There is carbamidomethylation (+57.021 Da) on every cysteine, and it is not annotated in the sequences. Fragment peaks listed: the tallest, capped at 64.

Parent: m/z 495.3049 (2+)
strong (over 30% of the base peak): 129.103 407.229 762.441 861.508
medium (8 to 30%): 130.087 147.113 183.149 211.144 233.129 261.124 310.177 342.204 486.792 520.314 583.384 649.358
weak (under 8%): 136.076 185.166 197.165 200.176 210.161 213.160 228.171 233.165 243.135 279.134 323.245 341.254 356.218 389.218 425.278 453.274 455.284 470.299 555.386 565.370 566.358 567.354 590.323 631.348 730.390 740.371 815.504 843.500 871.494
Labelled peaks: {"y1": 147.113, "y2": 310.177, "y3": 407.229, "y4": 520.314, "y5": 649.358, "y6": 762.441, "y7": 861.508, "b2": 228.171, "b3": 341.254, "b4": 470.299, "b5": 583.384, "b7": 843.500, "y1-H2O": 129.103, "y1-NH3": 130.087, "y3-H2O": 389.218, "y5-H2O": 631.348, "b2-H2O": 210.161, "b2-NH3": 211.144, "b3-H2O": 323.245, "b4-NH3": 453.274, "b5-H2O": 565.370, "b5-NH3": 566.358, "a2": 200.176, "a5": 555.386, "a7": 815.504, "parent-NH3++": 486.792, "int VL-CO": 185.166, "int VL": 213.160, "int PY-CO": 233.129, "int LE": 243.135, "int PY": 261.124, "int VLE": 342.204, "int LEI": 356.218, "int VLEI": 455.284, "immonium Y": 136.076}
Candidate sequences: {"KVLEIPYK": "99%"}
Modifications: none; Molecular formula: C48H80N10O12; Precursor error: -0.5 ppm; Share of listed intensity explained: 93%; Bond coverage: 7 of 7; Residues whose order the peaks leave open: none

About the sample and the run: Species sampled: Homo sapiens. Fragmentation by HCD.